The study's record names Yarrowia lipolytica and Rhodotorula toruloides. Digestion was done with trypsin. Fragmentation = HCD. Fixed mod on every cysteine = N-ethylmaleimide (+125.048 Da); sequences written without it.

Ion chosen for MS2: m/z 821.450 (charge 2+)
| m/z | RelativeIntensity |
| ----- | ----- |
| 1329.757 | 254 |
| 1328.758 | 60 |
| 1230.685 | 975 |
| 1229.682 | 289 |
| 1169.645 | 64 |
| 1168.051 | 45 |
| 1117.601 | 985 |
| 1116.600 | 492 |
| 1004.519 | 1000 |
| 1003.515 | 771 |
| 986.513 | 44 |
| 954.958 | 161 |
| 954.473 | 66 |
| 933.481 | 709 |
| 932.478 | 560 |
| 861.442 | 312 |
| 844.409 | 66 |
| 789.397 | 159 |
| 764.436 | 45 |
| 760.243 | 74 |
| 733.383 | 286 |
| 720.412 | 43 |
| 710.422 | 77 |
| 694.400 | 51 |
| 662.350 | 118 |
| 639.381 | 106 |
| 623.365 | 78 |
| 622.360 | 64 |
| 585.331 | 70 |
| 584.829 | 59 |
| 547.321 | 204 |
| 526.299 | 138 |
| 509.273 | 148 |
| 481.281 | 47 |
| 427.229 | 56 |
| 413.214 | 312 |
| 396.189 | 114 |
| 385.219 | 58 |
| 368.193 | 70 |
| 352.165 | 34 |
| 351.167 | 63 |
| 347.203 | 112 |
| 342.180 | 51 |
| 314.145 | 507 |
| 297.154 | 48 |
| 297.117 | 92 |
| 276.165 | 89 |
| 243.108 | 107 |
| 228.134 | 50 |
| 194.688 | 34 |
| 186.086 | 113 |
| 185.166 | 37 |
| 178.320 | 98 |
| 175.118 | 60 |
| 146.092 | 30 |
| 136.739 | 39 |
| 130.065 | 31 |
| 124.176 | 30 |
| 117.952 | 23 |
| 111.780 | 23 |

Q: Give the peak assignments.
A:
175.118 → y1
276.165 → y2
347.203 → y3
547.321 → y5
662.350 → y6
733.383 → y7
861.442 → y8
932.478 → y9
1003.515 → y10
1116.600 → y11
1229.682 → y12
1328.758 → y13
186.086 → b2
314.145 → b3
413.214 → b4
526.299 → b5
639.381 → b6
710.422 → b7
844.409 → y8-NH3
297.117 → b3-NH3
396.189 → b4-NH3
509.273 → b5-NH3
622.360 → b6-NH3
764.436 → b8-NH3
385.219 → a4
228.134 → int(QV)
243.108 → int(NQ)

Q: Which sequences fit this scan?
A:
1) ANQVLLAAQADSIATR: 99%

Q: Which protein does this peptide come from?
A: Uncharacterized protein (AAT19DRAFT_11087, A0A2S9ZX59, Rhodotorula toruloides), residues 326 to 341 (other genes whose proteins hold it: 3).

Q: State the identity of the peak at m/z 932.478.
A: The peak at m/z 932.478 belongs to y9, i.e. the last 9 residues (AQADSIATR), charge 1+.

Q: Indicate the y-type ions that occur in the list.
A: y1, y2, y3, y5, y6, y7, y8, y9, y10, y11, y12 and y13.